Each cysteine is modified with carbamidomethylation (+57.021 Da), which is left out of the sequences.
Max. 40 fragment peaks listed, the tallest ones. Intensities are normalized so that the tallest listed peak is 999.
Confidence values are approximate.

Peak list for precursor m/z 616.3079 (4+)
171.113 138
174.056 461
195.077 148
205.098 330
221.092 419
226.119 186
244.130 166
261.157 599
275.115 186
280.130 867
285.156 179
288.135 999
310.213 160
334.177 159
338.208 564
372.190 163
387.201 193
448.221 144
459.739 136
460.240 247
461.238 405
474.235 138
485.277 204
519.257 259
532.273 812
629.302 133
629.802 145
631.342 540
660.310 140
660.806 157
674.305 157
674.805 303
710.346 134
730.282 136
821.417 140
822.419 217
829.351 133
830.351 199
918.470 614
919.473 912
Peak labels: y2 (261.157), y4 (461.238), y5 (532.273), y6 (631.342), y7 (821.417), y8 (918.470), y8^2 (459.739), y19^3 (710.346), b2 (221.092), b3 (334.177), b4 (448.221), b5 (519.257), y2-NH3 (244.130), y3-H2O (372.190), int GLN (285.156), int VPW[Trp->Kynurenin] (387.201)
Top candidate: YGLNAVCTHLGCVVPW[Trp->Kynurenin]VAAENK
Match probability: 40%
Precursor neutral mass: 2461.202 Da

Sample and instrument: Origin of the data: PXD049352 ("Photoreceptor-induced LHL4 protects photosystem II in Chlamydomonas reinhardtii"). Organism: Chlamydomonas reinhardtii. The digest was prepared with trypsin. Instrument for these spectra: Orbitrap Exploris 480.